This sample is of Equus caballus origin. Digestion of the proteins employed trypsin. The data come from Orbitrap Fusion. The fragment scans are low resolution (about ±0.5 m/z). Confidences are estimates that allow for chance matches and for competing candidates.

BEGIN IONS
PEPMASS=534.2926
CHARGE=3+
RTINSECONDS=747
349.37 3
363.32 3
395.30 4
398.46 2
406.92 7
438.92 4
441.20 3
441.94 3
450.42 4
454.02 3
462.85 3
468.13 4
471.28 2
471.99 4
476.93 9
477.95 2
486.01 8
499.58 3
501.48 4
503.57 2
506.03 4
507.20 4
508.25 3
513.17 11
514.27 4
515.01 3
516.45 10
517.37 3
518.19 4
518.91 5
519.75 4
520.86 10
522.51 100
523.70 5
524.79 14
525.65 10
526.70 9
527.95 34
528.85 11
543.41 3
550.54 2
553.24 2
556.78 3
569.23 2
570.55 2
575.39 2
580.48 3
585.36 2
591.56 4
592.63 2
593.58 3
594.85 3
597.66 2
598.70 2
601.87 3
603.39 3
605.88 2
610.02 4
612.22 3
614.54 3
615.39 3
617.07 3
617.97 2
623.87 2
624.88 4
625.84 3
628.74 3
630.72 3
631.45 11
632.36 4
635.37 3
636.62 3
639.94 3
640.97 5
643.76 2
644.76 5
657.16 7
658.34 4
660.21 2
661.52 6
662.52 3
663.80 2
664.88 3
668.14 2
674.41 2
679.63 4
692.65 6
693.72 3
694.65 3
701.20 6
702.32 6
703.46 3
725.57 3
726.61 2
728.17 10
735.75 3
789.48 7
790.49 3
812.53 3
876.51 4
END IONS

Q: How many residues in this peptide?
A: Residue count: 16.

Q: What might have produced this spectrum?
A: {"KIAQGNLSSADVQAAK": "very high, 99%"}

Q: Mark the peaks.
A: 476.93 is b10-H2O++ | 486.01 is b10++ | 516.45 is y5 | 517.37 is y5 isotope | 631.45 is y6 | 632.36 is y6 isotope | 725.57 is b7 | 728.17 is b15++ or y15-H2O++ | 789.48 is y8 | 790.49 is y8 isotope | 812.53 is b8 | 876.51 is y9

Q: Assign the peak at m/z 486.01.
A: m/z 486.01 is assigned as b10++, that is, the first 10 residues (KIAQGNLSSA), charge 2+.

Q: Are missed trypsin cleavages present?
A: 1 in total, after K1.